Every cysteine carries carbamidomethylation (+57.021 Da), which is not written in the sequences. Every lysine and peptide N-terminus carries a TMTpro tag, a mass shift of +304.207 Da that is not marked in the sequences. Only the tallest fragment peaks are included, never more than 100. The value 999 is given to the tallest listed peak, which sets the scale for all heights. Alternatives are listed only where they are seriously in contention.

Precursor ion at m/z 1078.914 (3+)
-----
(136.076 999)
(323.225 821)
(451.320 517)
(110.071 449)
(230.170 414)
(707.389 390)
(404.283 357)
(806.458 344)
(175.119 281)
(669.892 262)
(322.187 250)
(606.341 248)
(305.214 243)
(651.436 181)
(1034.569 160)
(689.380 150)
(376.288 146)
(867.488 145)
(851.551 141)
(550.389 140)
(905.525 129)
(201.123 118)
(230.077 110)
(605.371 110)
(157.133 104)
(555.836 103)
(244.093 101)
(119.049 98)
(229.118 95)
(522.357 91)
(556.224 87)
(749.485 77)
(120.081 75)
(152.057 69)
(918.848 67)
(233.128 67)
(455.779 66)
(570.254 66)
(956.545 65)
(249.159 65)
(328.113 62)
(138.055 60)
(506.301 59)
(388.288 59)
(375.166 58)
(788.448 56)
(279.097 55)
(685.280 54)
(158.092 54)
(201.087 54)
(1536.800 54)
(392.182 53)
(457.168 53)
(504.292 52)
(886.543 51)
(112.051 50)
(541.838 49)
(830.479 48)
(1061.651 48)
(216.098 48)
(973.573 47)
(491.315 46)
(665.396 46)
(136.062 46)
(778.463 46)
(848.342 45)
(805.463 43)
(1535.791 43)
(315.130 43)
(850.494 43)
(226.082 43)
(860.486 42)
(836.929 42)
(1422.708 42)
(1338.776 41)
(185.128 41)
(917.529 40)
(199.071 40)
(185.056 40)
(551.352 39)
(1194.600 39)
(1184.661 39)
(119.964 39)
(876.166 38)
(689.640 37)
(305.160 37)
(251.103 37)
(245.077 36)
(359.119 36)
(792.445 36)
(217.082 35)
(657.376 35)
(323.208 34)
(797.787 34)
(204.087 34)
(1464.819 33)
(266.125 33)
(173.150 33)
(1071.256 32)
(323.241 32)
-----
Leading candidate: VFNTTPDDLDLHVIYDVSHNIAK
Certainty: 99%
Molecular formula: C134[13C]14H230N32[15N]4O44; Theoretical neutral mass: 3233.7218 Da; Intensity explained: 34%; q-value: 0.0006; Organism: Homo sapiens; Observed mass: 3233.720 Da
Explained peaks: {"y1": 451.320, "y2": 522.357, "y4": 749.485, "y5": 886.543, "y6": 973.573, "b1": 404.283, "b2": 551.352, "b3": 665.396, "b5": 867.488, "b8": 1194.600, "b10": 1422.708, "b11": 1535.791, "b12(2+)": 836.929, "y6-NH3": 956.545, "a1": 376.288, "PDD internal": 328.113, "IYD internal": 392.182, "PDDLD internal": 556.224, "immonium H": 110.071, "immonium F": 120.081, "immonium Y": 136.076, "tag ion": 305.214, "b11 13C": 1536.800}

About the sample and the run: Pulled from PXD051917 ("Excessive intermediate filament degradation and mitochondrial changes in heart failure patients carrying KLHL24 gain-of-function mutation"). The sample was obtained from Homo sapiens. Cleaved with trypsin. Acquisition details: instrument Orbitrap Exploris 480, fragmentation HCD.